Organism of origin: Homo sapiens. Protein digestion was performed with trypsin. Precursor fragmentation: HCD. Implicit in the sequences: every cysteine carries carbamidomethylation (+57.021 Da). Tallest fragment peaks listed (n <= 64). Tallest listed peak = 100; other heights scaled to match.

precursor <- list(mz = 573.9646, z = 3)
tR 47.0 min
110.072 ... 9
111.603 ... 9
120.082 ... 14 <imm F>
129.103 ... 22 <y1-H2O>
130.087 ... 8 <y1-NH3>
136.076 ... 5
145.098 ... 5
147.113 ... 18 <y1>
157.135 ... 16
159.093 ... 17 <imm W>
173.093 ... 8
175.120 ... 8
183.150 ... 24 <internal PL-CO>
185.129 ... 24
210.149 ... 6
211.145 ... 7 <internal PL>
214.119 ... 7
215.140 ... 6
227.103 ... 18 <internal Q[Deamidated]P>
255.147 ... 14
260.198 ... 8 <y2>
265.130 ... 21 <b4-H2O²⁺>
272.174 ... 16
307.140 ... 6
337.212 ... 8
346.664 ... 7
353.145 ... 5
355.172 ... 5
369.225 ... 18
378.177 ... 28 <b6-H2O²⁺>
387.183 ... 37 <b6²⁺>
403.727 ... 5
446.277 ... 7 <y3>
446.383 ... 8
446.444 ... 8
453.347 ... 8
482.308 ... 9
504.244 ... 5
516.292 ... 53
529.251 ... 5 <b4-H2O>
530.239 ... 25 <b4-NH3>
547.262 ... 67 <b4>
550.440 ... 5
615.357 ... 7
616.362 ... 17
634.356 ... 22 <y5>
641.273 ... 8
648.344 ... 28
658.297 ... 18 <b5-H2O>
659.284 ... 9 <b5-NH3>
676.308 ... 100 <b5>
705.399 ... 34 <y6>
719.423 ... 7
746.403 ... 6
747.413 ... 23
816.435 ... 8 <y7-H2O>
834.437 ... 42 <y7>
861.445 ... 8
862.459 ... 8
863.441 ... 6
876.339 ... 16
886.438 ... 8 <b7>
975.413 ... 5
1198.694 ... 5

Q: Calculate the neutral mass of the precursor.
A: Mass (neutral) 1718.872 Da, computed as (m/z − 1.00728) × 3.

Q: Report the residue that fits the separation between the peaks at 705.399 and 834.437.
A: For a gap of 129.038, the match is glutamate (E), with residue mass 129.043.

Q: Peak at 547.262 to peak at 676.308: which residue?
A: The spacing of 129.046 matches glutamine (Q) with deamidation, whose residue mass is 129.043.

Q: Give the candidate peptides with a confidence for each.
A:
#1 QRFDQ[Deamidated]PLEASTWLK	firm

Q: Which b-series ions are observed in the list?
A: b4, b5, b6 and b7.

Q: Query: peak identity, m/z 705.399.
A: The m/z 705.399 peak is y6, meaning the last 6 residues (ASTWLK), charge 1+.